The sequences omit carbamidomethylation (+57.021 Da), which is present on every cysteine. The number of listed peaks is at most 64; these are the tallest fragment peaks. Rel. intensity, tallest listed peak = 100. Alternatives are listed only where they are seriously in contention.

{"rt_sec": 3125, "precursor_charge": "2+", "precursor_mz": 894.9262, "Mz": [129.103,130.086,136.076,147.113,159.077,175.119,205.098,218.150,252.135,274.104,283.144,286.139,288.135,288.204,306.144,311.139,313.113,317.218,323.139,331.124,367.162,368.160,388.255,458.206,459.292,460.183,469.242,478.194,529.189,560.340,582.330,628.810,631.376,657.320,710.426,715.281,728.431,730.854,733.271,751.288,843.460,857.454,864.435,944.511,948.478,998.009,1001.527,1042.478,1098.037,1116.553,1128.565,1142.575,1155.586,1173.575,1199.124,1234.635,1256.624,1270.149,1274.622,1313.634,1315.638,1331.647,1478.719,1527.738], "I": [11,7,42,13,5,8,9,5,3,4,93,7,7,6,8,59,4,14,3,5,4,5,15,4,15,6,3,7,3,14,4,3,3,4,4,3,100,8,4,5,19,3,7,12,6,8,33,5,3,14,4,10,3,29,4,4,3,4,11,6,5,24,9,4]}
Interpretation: FYFGTGDGTDPATAAGLK
Probability correct: 99%
Could also be: nothing close
Modified residues: none
Chemical formula: C81H117N19O27
Monoisotopic mass: 1787.8366 Da
Intensity explained: 81%
Cleavages seen: 15 of 17
Protein: DNA topoisomerase 1 (topA, Q0RBI4)
Explained peaks: {"y_1-H2O": 129.103, "y_1-NH3": 130.086, "imm Y": 136.076, "y_1": 147.113, "internal GT": 159.077, "internal FG": 205.098, "internal TGD": 274.104, "a_2": 283.144, "internal FGT-H2O": 288.135, "internal FGT": 306.144, "b_2": 311.139, "y_3": 317.218, "internal GTGD": 331.124, "internal YFG": 368.160, "y_4": 388.255, "b_3": 458.206, "y_5": 459.292, "internal PATAAG": 469.242, "y_6": 560.340, "y_14-H2O²⁺": 628.810, "y_7": 631.376, "y_15-H2O²⁺": 657.320, "y_8-H2O": 710.426, "y_8": 728.431, "y_16-H2O²⁺": 730.854, "y_9": 843.460, "y_10": 944.511, "y_11": 1001.527, "y_12": 1116.553, "y_13": 1173.575, "y_14": 1274.622, "y_15-H2O": 1313.634, "y_15": 1331.647, "y_16": 1478.719}

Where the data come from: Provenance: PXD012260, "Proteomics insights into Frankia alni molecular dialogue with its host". Sample from Frankia alni ACN14a. Sample conditions: strain: ACN14a. Digestion: trypsin. Tandem mass spectra were obtained on Q Exactive.